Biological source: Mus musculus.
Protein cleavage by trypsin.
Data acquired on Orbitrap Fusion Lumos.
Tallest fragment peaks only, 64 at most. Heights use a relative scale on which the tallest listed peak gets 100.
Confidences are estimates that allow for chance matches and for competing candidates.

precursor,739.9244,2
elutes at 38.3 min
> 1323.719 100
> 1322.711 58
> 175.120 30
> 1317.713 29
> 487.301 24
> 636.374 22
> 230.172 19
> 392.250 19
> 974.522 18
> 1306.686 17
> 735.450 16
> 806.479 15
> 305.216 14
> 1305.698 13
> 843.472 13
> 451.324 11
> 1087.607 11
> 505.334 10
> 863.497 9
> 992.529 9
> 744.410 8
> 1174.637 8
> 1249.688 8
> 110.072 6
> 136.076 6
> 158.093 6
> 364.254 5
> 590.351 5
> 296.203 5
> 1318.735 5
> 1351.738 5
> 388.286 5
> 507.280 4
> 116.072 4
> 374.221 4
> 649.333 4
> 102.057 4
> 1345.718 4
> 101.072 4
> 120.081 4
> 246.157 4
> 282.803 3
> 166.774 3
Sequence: [TMTpro]-SIMVAGELGAAR
Match confidence: 0.99
Mods: a TMTpro tag on the N-terminus
Formula: C57[13C]7H112N16[15N]2O19S
Theoretical neutral mass: 1477.8247 Da
Mass error: +6.4 ppm
Backbone bonds with an ion: 10 of 11
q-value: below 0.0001
Protein: Host cell factor 1 (Hcfc1, Q61191)
Taxon: Mus musculus
Observed mass: 1477.834 Da
Order not fixed by the main ion series: G9-A10
Fragment ions: 175.120 y1, 246.157 y2, 374.221 y4, 487.301 y5, 744.410 y8, 843.472 y9, 974.522 y10, 1087.607 y11, 392.250 b1, 505.334 b2, 636.374 b3, 735.450 b4, 806.479 b5, 863.497 b6, 992.529 b7, 158.093 y1-NH3, 364.254 a1, 102.057 imm. E, 305.216 whole tag